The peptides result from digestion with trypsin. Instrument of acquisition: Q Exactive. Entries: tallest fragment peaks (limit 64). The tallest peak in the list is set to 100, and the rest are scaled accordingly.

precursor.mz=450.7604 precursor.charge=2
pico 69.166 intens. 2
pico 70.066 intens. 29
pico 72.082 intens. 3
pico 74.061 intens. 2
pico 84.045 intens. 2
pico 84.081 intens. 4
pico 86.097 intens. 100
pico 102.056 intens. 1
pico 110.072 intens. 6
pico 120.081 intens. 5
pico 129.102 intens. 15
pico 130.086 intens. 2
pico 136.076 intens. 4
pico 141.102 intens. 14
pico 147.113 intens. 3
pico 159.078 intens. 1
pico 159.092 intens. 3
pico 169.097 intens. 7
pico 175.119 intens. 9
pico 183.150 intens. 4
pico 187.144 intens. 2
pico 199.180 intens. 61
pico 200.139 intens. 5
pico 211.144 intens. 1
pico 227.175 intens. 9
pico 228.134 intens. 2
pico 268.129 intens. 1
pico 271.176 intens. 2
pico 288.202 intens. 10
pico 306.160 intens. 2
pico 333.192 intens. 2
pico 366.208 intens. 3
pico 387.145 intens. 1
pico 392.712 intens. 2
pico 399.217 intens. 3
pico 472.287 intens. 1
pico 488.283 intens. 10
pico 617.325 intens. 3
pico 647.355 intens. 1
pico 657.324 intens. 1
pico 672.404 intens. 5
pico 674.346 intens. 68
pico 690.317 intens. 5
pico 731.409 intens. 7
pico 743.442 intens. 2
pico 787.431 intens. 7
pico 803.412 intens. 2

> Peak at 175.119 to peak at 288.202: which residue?
The distance between the peaks is 113.083, which fits the residue mass of leucine or isoleucine (L/I), 113.084.

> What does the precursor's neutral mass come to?
Multiplying (m/z − 1.00728) by 2 gives a neutral mass of 899.506 Da.

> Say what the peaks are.
ion	m/z
immonium L/I	86.097
y6	674.346
a2	199.180
y2	288.202
y4	488.283
b2	227.175
y1	175.119
y7	787.431
y5	617.325
y2-NH3	271.176
immonium E-H2O	84.045
y6-NH3	657.324
immonium E	102.056

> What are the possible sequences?
#1 LIGEAELR (prob. 99%)

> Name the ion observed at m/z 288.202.
You are looking at y2 at m/z 288.202, which corresponds to the last 2 residues (LR), charge 1+.

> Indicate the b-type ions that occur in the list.
b2.

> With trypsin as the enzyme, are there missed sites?
Zero.

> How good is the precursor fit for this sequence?
m/z (calc) = 450.7611; error = -1.5 ppm.